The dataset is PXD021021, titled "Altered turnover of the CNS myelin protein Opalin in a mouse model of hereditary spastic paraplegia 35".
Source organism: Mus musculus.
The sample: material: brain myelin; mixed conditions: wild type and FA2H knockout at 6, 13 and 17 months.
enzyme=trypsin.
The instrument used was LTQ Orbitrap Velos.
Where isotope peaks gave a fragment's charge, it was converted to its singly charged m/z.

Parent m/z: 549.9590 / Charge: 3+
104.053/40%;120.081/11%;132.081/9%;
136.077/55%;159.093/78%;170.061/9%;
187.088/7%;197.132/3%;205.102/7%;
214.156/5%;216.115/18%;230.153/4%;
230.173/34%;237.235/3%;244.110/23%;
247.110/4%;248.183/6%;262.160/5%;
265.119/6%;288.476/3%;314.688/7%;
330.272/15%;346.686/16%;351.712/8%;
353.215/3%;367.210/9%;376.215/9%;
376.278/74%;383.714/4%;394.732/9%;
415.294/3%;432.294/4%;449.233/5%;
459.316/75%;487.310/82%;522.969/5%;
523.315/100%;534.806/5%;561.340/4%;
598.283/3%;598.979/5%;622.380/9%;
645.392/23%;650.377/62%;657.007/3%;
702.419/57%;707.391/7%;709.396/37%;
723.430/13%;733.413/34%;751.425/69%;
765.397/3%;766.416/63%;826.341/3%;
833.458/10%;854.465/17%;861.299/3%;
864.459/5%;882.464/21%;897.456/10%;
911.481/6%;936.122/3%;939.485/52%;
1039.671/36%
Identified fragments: [(376.278, "y(1) +K(tmt)"), (523.315, "y(2) +M(ox)"), (262.160, "y(2)²⁺"), (709.396, "y(3) +W"), (766.416, "y(4) +G"), (383.714, "y(4)²⁺"), (897.456, "y(5) +M"), (449.233, "y(5)²⁺"), (487.310, "b(2) +K(tmt)E"), (650.377, "b(3) +Y"), (751.425, "b(4) +T"), (376.215, "b(4)²⁺"), (882.464, "b(5) +M"), (939.485, "b(6) +G"), (645.392, "y(3)-CH4SO"), (346.686, "y(3)-NH3²⁺"), (702.419, "y(4)-CH4SO"), (351.712, "y(4)-CH4SO²⁺"), (833.458, "y(5)-CH4SO"), (733.413, "b(4)-H2O"), (367.210, "b(4)-H2O²⁺"), (864.459, "b(5)-H2O"), (330.272, "a(1)"), (459.316, "a(2)"), (622.380, "a(3)"), (723.430, "a(4)"), (854.465, "a(5)"), (216.115, "GW-CO internal"), (244.110, "GW internal"), (247.110, "YT-H2O internal"), (265.119, "YT internal"), (104.053, "imm. M"), (136.077, "imm. Y"), (159.093, "imm. W"), (230.173, "whole tag")]
Suggested sequence: K(tmt)EYTMGWM(ox)K(tmt)
Assignment confidence: 0.90
Mods: a TMT 6/10/11-plex tag on K1, oxidation on M8 and a TMT 6/10/11-plex tag on K9 | Elemental formula: C69[13C]8H120N14[15N]2O19S2 | Monoisotopic mass: 1646.8566 Da | Precursor error: -0.9 ppm | Species: Mus musculus